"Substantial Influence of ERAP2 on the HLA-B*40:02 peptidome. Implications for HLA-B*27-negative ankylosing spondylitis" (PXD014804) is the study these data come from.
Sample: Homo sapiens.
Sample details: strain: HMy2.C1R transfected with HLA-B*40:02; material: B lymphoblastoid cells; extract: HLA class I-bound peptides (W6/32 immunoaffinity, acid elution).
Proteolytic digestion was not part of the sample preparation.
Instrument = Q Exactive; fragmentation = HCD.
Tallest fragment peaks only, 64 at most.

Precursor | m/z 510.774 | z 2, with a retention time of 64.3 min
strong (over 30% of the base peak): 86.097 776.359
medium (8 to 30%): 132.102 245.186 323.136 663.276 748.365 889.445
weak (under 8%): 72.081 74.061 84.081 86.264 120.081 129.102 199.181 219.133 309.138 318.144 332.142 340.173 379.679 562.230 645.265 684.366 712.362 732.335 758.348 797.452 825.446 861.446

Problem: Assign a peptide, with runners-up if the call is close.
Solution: REM(+15.99)ETLIL, firm, 98%

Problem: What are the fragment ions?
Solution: [(74.06, "immonium T"), (86.10, "immonium L/I"), (132.10, "y1"), (245.19, "y2"), (323.14, "b5-H2O++"), (332.14, "b5++"), (379.68, "b6-H2O++"), (562.23, "b4"), (645.27, "b5-H2O"), (663.28, "b5"), (712.36, "b6-CH4SO"), (748.37, "a6"), (758.35, "b6-H2O"), (776.36, "b6"), (825.45, "b7-CH4SO"), (861.45, "a7"), (889.45, "b7")]

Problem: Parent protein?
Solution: G2/mitotic-specific cyclin-B2 (CCNB2, O95067), residues 247 to 254.